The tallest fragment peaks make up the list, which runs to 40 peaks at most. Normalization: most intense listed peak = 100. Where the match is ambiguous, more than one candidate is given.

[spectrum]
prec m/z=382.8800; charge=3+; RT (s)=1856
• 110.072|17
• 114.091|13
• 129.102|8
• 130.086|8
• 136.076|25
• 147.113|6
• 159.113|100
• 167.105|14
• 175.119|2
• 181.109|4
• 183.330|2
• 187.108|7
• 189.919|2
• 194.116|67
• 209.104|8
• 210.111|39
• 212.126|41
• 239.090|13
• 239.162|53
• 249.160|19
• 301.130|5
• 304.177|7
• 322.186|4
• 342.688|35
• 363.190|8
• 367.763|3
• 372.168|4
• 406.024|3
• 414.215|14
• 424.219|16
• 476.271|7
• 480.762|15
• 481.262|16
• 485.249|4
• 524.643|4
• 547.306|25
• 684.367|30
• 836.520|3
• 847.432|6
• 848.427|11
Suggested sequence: SVIYHALSQ[+0.9840]K [probable, 90%]
Mods: deamidation on Q9; Formula: C52H83N13O16; Calculated mass: 1145.6081 Da; Bond coverage: 7 of 9; Source protein: Ribonuclease P protein subunit p29 (POP4, O95707); Organism: Homo sapiens; Neutral mass: 1145.618 Da
Marked peaks: 110.072 [imm. H]; 129.102 [y1-H2O]; 130.086 [y1-NH3]; 136.076 [imm. Y]; 147.113 [y1]; 159.113 [a2]; 181.109 [int. HA-CO]; 187.108 [b2]; 209.104 [int. HA]; 301.130 [int. YH]; 322.186 [int. HAL]; 342.688 [y6^2]; 363.190 [y3]; 372.168 [int. YHA]; 414.215 [int. IYH]; 424.219 [y7^2]; 476.271 [y4]; 480.762 [y8^2]; 481.262 [y8^2 iso1]; 485.249 [int. IYHA]; 547.306 [y5]; 684.367 [y6]; 847.432 [y7]

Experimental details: Origin (species): Homo sapiens. Protease for the digest: trypsin. Tandem mass spectra were obtained by HCD.